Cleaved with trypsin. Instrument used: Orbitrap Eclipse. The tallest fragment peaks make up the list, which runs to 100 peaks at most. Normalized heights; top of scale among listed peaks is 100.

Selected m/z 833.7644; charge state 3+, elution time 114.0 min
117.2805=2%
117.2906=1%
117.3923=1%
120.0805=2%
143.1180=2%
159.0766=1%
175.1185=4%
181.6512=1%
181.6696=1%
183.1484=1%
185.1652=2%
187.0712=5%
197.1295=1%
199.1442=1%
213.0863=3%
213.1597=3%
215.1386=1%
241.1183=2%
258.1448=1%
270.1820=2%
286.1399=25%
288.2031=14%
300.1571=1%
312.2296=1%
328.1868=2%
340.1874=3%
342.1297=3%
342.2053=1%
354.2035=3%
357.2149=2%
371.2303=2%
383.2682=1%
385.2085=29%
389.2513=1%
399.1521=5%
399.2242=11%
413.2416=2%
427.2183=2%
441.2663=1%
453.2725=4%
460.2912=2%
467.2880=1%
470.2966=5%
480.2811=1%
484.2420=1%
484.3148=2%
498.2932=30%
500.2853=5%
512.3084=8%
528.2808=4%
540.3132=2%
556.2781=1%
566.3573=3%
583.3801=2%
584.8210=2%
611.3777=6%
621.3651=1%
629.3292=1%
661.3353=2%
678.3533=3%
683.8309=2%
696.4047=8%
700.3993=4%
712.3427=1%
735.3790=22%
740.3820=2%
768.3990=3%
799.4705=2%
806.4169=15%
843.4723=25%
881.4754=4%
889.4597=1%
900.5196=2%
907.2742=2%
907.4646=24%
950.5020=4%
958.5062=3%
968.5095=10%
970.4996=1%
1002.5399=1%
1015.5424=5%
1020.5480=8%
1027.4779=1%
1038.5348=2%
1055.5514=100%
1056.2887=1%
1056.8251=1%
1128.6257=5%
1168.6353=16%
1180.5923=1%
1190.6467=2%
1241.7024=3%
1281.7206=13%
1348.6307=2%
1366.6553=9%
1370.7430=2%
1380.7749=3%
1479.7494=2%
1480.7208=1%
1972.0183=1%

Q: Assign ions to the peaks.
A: y1 = 175.1185, y2 = 288.2031, y3 = 389.2513, y4 = 460.2912, y5 = 678.3533, y6 = 735.3790, y7 = 806.4169, y8 = 907.4646, y9 = 1020.5480, y11 = 1190.6467, b3 = 340.1874, b6 = 621.3651, b7 = 768.3990, b8 = 881.4754, b9 = 968.5095, b11 = 1180.5923, b13 = 1366.6553, b14 = 1479.7494, y5-NH3 = 661.3353, y8-H2O = 889.4597, y9-H2O = 1002.5399, b9-H2O = 950.5020, b13-H2O = 1348.6307, a2 = 183.1484, int(EGL) = 300.1571, int(PDE) = 342.1297, int(PDEG) = 399.1521, int(EGLL) = 413.2416, int(PLAM[+15.9949]LS) = 629.3292

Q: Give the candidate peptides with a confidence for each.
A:
* LPEPLAM[+15.9949]LSPDEGLLTAGW[+31.9898]ATLR	90%

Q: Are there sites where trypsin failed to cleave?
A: No missed cleavages.

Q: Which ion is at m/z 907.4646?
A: Peak at m/z 907.4646, assigned y8: the last 8 residues (TAGWATLR), charge 1+.

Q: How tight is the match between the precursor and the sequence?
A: The theoretical value, m/z 833.7648, yields a relative error of -0.5 ppm.